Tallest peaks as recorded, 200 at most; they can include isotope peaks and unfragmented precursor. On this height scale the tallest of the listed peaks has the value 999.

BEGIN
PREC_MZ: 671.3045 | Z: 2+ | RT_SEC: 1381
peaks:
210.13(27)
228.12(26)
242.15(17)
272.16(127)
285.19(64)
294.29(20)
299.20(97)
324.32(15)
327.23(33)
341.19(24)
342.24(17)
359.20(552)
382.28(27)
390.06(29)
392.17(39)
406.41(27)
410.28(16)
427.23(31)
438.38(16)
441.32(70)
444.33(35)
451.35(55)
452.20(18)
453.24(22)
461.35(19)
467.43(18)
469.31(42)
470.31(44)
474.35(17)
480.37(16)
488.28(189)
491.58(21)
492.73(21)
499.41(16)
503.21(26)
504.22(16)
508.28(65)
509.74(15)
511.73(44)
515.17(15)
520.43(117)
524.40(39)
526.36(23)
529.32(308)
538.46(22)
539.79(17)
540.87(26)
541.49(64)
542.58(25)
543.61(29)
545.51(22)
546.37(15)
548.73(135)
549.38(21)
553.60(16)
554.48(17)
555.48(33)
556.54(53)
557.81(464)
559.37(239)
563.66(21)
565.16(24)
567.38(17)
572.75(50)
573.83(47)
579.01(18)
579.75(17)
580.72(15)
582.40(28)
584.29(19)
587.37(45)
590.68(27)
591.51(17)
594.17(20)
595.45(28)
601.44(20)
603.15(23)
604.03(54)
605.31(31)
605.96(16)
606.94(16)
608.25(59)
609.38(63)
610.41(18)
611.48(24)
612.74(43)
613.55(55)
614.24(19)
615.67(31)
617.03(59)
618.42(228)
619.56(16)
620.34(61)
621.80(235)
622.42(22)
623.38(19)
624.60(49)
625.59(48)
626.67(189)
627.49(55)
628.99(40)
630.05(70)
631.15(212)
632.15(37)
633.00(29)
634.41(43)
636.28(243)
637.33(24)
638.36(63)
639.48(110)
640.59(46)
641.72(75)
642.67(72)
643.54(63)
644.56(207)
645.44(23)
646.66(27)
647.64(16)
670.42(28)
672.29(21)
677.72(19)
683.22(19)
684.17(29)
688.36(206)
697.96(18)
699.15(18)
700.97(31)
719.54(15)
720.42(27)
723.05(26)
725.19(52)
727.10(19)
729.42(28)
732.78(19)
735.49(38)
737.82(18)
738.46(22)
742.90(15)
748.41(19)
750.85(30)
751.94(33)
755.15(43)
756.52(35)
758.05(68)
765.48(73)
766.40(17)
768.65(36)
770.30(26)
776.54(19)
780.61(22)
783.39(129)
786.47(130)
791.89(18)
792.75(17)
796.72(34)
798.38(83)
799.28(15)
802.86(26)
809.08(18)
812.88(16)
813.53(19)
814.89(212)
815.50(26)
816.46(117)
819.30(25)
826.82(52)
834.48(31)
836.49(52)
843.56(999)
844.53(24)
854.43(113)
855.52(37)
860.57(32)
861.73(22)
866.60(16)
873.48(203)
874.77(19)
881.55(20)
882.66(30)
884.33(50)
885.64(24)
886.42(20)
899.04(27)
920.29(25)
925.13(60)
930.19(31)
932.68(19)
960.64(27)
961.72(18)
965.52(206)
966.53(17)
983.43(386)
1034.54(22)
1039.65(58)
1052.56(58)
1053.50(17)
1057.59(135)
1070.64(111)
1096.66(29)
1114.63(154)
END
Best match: (+27.99)-AQGPSGQEAESPR
Estimated probability: 0.90
Molecular formula: C53H84N18O23
Calculated mass: 1340.5957 Da
Mass error: -0.9 ppm
Protein match: Protein bassoon (Bsn, O88737)
Organism: Mus musculus
Peaks accounted for: 359.20 = y3; 557.81 = y11^2; 983.43 = b10; 529.32 = y10^2; 636.28 = b7-H2O; 559.37 = y5; 621.80 = y12^2; 965.52 = b10-H2O; 688.36 = y6; 873.48 = y8; 488.28 = y4; 1114.63 = y11; 1057.59 = y10; 783.39 = b8; 272.16 = y2; 520.43 = y10-H2O^2; 816.46 = y7; 854.43 = b9; 1070.64 = b11; 798.38 = y7-H2O; 508.28 = b6-H2O; 285.19 = b3; 451.35 = b5-H2O; 470.31 = y4-H2O; 469.31 = b5; 382.28 = b4; 210.13 = b2-H2O; 228.12 = b2; 526.36 = b6; 799.28 = y7-H2O M+1

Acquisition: Organisms in this study: Mus musculus and Rattus norvegicus. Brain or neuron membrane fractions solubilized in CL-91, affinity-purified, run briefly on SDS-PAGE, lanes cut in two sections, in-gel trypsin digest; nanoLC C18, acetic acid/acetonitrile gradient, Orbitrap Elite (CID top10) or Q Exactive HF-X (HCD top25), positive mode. For digestion, trypsin was used. Low-resolution MS/MS; allow 0.5 m/z on fragment masses.